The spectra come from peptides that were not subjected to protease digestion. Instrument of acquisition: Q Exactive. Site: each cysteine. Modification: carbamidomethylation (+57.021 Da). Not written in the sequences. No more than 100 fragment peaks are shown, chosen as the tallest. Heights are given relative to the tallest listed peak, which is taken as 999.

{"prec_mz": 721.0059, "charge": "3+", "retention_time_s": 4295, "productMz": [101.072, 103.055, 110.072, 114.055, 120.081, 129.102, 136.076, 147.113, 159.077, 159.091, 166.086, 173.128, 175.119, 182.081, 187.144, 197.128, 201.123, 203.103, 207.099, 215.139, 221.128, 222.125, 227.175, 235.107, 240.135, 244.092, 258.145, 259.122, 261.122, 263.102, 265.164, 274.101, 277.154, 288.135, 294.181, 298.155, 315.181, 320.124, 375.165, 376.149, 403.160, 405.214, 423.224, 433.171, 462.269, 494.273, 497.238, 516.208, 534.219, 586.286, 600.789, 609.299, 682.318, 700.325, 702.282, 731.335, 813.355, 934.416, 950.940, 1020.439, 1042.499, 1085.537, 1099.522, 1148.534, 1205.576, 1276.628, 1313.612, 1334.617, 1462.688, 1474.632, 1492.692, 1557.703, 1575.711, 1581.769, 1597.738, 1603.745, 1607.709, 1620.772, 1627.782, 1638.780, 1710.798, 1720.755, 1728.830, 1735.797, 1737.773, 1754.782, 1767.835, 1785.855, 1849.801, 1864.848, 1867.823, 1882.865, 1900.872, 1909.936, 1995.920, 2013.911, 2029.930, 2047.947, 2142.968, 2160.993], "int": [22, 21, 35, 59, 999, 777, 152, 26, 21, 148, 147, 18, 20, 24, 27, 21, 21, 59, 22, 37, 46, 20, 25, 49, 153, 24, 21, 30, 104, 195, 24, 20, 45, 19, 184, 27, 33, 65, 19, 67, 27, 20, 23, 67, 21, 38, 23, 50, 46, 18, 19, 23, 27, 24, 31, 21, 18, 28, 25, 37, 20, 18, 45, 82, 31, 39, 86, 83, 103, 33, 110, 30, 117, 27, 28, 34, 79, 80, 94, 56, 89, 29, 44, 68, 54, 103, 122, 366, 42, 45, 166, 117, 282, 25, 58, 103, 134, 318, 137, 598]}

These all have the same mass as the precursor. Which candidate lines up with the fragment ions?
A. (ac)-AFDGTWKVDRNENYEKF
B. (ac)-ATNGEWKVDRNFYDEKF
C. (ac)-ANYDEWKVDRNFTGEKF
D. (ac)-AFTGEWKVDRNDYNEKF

Candidate A. Totals of matched b and y ions: 23 for A, 9 for B, 8 for C and 13 for D.

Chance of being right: 99%
Fragment assignments: b1 = 114.055 | immonium F = 120.081 | immonium Y = 136.076 | int GT = 159.077 | immonium W = 159.091 | y1 = 166.086 | int FD-CO = 235.107 | int EK-H2O = 240.135 | int NE = 244.092 | int EK = 258.145 | b2 = 261.122 | int FD = 263.102 | int DGT = 274.101 | y2-NH3 = 277.154 | int TW = 288.135 | y2 = 294.181 | int WK = 315.181 | int FDG = 320.124 | b3 = 376.149 | y3-H2O = 405.214 | y3 = 423.224 | b4 = 433.171 | b5-H2O = 516.208 | b5 = 534.219 | y4 = 586.286 | b10-H2O++ = 600.789 | y5-H2O = 682.318 | y5 = 700.325 | b6-H2O = 702.282 | b12++ = 731.335 | b15++ = 934.416 | y15++ = 950.940 | y8 = 1099.522 | y10 = 1313.612 | b13-H2O = 1557.703 | b13 = 1575.711 | y12 = 1627.782 | b14-H2O = 1720.755 | y13 = 1728.830 | y14-H2O = 1767.835 | y14 = 1785.855 | b15-H2O = 1849.801 | b15 = 1867.823 | y15-H2O = 1882.865 | y15 = 1900.872 | b16 = 1995.920 | y16-H2O = 2029.930 | y16 = 2047.947 | p = 2160.993